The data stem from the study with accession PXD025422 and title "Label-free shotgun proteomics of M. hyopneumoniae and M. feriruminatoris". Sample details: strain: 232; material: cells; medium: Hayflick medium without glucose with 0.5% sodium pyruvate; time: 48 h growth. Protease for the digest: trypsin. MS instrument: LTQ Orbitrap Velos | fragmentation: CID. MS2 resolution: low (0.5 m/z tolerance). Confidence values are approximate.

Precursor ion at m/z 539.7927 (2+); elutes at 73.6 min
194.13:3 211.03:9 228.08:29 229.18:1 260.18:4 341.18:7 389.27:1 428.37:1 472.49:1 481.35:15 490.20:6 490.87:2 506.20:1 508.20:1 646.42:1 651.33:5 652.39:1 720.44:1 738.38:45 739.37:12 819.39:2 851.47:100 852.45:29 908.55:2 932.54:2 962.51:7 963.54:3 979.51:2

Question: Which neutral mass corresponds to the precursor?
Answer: It is 1077.571 Da, since (m/z − 1.00728) × 2 gives that value.

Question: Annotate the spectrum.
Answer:
211.03 b2-NH3
228.08 b2
260.18 y2
341.18 b3
389.27 y3
481.35 y8-H2O++
490.20 y8++
651.33 y5
652.39 y5 13C
738.38 y6
739.37 y6 13C
819.39 b7
851.47 y7
852.45 y7 13C
932.54 b8
962.51 y8-NH3
963.54 y8-NH3 13C

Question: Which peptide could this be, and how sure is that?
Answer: VQISDFEIK
Estimated probability: 0.99
Could also be: none in contention

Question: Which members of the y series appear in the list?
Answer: y2, y3, y5, y6, y7 and y8.

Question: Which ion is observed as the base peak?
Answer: The peak at m/z 851.47 is the ion y7, which here means the last 7 residues (ISDFEIK), charge 1+.

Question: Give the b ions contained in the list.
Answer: b2, b3, b7 and b8.